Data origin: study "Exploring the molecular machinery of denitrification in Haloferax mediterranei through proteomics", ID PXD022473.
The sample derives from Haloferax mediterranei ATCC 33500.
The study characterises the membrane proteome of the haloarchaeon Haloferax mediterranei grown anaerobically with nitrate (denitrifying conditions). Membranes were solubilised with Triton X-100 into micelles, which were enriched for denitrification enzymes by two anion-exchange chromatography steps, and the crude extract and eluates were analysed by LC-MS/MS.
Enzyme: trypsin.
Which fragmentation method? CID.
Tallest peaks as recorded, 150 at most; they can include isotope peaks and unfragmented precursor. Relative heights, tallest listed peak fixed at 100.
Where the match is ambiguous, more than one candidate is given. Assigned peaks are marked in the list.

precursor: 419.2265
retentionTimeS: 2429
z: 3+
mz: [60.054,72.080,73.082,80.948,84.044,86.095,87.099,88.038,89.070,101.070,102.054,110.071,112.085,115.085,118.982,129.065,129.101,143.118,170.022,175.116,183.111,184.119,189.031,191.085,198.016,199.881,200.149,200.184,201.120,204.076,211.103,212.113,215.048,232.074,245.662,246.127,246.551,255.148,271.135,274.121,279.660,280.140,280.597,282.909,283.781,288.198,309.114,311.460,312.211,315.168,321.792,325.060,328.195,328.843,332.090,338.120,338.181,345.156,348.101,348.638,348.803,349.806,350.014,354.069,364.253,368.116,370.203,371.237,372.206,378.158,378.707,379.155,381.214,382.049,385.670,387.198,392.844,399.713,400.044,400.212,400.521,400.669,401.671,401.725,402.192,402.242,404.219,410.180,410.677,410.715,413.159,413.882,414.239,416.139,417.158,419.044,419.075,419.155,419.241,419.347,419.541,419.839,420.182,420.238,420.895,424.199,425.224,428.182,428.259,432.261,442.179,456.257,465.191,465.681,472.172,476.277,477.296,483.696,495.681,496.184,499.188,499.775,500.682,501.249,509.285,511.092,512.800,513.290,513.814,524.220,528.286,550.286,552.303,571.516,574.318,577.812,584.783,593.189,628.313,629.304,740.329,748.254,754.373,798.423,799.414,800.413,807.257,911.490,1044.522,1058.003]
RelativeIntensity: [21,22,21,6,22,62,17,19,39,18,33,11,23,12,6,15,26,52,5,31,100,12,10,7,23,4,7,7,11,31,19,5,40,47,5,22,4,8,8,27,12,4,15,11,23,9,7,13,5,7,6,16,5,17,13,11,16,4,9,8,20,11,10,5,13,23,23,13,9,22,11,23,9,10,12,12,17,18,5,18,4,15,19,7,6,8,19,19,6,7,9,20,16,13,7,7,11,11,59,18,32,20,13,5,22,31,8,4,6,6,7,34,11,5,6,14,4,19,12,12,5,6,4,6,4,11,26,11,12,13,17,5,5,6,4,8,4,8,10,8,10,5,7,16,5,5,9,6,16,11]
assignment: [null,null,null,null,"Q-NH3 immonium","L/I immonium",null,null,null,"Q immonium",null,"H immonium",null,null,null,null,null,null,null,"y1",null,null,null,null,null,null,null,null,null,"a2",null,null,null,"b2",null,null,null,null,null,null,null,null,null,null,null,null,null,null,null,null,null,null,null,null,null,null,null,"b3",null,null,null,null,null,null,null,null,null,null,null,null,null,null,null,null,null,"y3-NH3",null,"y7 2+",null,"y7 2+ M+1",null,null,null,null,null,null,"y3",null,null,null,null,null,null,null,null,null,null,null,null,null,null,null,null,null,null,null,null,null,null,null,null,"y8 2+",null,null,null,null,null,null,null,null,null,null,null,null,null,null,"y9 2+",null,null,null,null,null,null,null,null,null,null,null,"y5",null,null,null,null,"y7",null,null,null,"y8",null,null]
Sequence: AC[+57.0215]LLGLSHTQR
ID confidence: 0.99
Molecular formula: C52H90N18O16S
Mass error: +5.9 ppm
Cleavages seen: 6 of 10
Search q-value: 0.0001
Taxon: Haloferax mediterranei
Measured neutral mass: 1254.658 Da